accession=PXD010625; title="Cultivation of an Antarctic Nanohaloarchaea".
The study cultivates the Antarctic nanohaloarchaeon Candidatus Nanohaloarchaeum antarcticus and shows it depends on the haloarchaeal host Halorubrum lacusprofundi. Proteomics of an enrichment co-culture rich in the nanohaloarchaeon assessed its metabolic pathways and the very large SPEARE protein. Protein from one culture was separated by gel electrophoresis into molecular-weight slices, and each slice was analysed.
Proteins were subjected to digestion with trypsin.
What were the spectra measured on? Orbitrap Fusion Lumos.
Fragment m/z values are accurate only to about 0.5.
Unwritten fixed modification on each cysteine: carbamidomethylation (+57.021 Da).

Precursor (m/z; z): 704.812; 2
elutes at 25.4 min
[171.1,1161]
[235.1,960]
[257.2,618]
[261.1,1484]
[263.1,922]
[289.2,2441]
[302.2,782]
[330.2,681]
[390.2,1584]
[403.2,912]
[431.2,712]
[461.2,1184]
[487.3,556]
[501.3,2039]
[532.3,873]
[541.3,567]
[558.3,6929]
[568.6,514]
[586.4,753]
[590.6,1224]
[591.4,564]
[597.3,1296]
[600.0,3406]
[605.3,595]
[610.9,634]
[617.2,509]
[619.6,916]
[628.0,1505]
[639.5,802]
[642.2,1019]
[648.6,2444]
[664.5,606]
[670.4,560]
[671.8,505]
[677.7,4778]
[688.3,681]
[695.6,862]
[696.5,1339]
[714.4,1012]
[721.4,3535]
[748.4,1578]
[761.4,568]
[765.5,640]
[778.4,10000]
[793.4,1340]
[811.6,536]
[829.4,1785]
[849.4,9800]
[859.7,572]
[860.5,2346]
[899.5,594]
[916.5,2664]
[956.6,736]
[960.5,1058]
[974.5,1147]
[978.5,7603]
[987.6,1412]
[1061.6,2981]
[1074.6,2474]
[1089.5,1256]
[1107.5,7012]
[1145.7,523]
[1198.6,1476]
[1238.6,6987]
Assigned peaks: {"y2": 289.2, "y4": 501.3, "y5": 558.3, "y6": 721.4, "y7": 778.4, "y8": 849.4, "y9": 978.5, "y10": 1107.5, "y11": 1238.6, "b2": 171.1, "b3": 302.2, "b4": 431.2, "b7": 688.3, "y5-NH3": 541.3, "y7-NH3": 761.4, "y9-H2O": 960.5, "y10-H2O": 1089.5, "y11-H2O^2+": 610.9, "b7-H2O": 670.4, "a4": 403.2, "a5": 532.3}
Best match: AVMEEAGYGPDNR
Est. probability: 0.99
PTMs: none; Molecular formula: C58H89N17O22S; Monoisotopic mass: 1407.6089 Da; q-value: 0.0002; Observed mass: 1407.609 Da